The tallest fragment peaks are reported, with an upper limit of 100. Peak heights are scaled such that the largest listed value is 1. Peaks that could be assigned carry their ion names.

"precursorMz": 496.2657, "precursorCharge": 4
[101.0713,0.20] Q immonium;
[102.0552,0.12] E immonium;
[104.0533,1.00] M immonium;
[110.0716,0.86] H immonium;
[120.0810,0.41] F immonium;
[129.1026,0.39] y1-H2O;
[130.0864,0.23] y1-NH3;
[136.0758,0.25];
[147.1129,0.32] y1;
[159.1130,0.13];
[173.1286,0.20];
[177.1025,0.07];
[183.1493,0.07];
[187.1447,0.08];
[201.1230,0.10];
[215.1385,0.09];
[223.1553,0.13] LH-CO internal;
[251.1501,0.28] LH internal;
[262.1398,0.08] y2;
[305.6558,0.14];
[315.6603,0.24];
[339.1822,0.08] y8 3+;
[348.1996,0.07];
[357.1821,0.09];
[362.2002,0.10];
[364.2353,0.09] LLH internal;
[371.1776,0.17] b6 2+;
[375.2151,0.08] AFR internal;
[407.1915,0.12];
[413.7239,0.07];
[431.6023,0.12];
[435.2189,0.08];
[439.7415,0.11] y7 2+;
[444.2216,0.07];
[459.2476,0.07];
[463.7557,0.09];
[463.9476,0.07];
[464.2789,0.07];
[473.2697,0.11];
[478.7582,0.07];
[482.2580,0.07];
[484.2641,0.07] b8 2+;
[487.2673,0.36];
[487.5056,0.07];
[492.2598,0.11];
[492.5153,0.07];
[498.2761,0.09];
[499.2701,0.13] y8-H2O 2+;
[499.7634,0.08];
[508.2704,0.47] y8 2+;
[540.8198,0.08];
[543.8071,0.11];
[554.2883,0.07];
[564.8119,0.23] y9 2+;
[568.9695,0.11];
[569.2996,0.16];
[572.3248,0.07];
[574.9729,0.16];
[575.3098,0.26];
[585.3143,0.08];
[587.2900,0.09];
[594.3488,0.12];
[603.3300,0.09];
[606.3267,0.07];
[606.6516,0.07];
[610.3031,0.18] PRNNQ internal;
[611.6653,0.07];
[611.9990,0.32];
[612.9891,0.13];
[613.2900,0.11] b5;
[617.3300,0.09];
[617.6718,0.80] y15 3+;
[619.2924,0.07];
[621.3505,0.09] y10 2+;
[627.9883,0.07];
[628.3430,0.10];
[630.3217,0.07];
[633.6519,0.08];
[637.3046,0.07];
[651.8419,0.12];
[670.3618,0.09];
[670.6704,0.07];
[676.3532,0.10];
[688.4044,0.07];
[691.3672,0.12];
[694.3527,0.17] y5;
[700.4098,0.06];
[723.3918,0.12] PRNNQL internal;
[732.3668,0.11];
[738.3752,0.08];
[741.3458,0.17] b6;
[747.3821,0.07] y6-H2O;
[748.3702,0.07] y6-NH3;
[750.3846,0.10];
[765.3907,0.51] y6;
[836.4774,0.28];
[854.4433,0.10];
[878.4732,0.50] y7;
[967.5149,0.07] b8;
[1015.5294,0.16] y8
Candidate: MPRNNQLLHLAFREDK
Estimated confidence: 99%
Other possibilities: none
Mods: none
Formula: C86H140N28O24S
Theoretical neutral mass: 1981.0316 Da
Precursor error: +1.1 ppm
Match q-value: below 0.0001
Source protein: Protein rogdi homolog (Rogdi, Q3TDK6)
Organism: Mus musculus
Neutral mass: 1981.034 Da
Residues whose order the peaks leave open: P2-N5, F12-E14

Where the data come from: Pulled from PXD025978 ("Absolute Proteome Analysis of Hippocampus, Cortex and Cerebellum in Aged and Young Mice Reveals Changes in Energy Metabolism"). Sample organism: Mus musculus. Recorded for this sample: strain: C57BL/10J; extract: SDS lysate, MED FASP LysC and trypsin digest. The digest was prepared with trypsin. Instrument and fragmentation method: Q Exactive HF, HCD.